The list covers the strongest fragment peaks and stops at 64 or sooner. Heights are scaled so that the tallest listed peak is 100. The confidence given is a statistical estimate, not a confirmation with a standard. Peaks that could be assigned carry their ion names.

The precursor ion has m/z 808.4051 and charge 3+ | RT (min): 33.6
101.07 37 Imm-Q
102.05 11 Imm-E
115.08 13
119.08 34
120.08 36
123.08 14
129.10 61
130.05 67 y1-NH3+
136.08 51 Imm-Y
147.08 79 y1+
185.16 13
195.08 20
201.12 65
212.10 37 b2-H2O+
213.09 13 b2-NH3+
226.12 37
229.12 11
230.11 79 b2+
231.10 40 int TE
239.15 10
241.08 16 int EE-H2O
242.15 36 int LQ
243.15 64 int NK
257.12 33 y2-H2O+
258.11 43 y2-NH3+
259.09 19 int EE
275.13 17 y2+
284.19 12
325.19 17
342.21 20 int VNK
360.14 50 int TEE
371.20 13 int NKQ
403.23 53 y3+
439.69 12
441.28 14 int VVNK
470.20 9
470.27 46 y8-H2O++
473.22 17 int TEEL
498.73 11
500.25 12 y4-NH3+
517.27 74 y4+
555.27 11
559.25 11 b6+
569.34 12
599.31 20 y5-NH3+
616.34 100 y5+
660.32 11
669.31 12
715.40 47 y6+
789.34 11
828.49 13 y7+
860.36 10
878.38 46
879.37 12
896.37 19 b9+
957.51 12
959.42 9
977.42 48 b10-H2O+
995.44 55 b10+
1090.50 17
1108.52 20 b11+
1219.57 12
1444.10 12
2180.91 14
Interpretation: TQGGSQSSYVLQTEELVVNKQQ (very high, 99%)
Modifications: none
Matched intensity: 69%
Source protein: Semenogelin-2 (SEMG2, Q02383)
Taxon: Homo sapiens
Order not shown by the fragments: T1-Q2, G3-Q6, S7-Y9, Q12-E15

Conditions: This one is from Homo sapiens. The sample: material: ejaculated spermatozoa. Note that fragmentation was by HCD.